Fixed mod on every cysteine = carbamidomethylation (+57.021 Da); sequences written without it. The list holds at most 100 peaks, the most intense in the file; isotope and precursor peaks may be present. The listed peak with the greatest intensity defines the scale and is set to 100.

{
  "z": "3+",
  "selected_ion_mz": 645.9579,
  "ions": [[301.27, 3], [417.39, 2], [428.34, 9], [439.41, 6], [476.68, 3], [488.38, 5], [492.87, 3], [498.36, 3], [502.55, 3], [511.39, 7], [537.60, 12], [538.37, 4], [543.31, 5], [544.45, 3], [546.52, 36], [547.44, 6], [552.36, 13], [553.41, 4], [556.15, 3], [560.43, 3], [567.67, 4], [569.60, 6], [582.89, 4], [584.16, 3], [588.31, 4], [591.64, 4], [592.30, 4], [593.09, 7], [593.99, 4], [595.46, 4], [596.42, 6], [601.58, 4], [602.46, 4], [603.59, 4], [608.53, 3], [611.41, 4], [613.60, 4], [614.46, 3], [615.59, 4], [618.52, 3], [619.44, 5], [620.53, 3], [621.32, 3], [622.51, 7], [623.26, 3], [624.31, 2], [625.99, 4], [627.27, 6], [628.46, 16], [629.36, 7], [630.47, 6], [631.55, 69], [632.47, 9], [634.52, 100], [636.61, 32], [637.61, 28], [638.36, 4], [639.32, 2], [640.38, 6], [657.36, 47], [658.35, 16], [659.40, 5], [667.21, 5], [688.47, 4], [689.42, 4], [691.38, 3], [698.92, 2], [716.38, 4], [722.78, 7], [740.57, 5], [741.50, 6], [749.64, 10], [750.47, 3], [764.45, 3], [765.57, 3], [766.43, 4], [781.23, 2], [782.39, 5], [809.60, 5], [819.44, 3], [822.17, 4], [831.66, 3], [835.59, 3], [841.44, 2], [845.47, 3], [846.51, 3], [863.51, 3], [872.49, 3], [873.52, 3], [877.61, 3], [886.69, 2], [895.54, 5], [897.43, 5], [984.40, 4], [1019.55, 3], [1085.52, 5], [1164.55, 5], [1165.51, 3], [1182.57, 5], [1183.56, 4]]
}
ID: HYIENPPTSDDEVYEK (0.99)
Modified residues: none; Molecular formula: C85H122N20O32; Monoisotopic mass: 1934.8534 Da; Mass error: -0.8 ppm; Intensity explained: 23%; Bond coverage: 8 of 15; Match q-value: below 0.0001; Neutral mass: 1934.852 Da; Order not shown by the fragments: H1-Y2, I3-N5, D11-V13, Y14-K16
Ion assignments:
- b2+, 301.27
- y11-H2O++, 631.55
- b5+, 657.36
- b5+ isotope, 658.35
- b13++, 749.64
- y6+, 782.39
- y7+, 897.43
- y8+, 984.40
- y9+, 1085.52
- y10+, 1182.57
- y10+ isotope, 1183.56

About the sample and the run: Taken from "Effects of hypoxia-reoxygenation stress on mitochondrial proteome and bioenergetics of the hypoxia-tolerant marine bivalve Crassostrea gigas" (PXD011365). This sample is of Magallana gigas origin. Sample conditions: material: gill mitochondria; extract: phosphoprotein-enriched mitochondrial proteins. The proteins had been digested by trypsin. MS2 resolution: low (0.5 m/z tolerance).